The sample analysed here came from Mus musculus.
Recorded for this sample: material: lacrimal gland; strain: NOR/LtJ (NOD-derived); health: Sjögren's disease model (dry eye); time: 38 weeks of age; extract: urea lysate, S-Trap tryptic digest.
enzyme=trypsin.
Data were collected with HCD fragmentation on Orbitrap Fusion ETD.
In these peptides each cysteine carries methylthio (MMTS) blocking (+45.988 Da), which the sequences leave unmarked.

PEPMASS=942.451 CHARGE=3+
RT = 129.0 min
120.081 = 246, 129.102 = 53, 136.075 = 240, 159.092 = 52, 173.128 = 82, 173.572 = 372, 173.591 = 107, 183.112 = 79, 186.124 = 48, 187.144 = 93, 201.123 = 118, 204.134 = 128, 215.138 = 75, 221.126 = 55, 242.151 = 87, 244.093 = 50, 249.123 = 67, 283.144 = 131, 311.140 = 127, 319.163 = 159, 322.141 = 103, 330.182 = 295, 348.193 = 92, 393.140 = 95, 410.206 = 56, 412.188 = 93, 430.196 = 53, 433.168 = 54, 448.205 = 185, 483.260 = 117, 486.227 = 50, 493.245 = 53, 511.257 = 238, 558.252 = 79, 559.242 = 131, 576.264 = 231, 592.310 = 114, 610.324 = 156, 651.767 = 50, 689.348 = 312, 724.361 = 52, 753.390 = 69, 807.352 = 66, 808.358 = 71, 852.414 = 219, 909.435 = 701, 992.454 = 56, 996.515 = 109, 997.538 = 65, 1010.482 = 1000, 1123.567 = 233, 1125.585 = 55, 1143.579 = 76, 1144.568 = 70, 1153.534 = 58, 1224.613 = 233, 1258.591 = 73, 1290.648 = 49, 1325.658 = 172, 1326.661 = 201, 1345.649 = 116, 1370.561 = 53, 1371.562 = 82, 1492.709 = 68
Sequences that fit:
* VTFYVLENGQCSLTTITGYLQEDGK: 99%
Calculated monoisotopic mass: 2824.3299 Da
Cleavages seen: 15 of 24
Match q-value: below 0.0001
What each peak is: 1010.482 is y9 | 909.435 is y8 | 689.348 is y6 | 330.182 is b3-H2O | 120.081 is imm F | 136.075 is imm Y | 511.257 is b4 | 1123.567 is y10 | 1224.613 is y11 | 576.264 is y5 | 852.414 is y7 | 1326.661 is y12 M+1 | 448.205 is y4 | 1325.658 is y12 | 319.163 is y3 | 610.324 is b5 | 283.144 is internal-FY-CO | 559.242 is y5-NH3 | 204.134 is y2 | 311.140 is internal-FY | 201.123 is b2 | 483.260 is a4 | 592.310 is b5-H2O | 322.141 is internal-TGY | 187.144 is internal-LT-CO | 412.188 is internal-TFY | 348.193 is b3 | 242.151 is internal-LQ | 173.128 is a2 | 183.112 is b2-H2O | 558.252 is y5-H2O | 215.138 is internal-LT | 249.123 is internal-TF | 410.206 is internal-FYV | 493.245 is b4-H2O | 430.196 is y4-H2O | 129.102 is y1-H2O | 244.093 is internal-EN | 186.124 is y2-H2O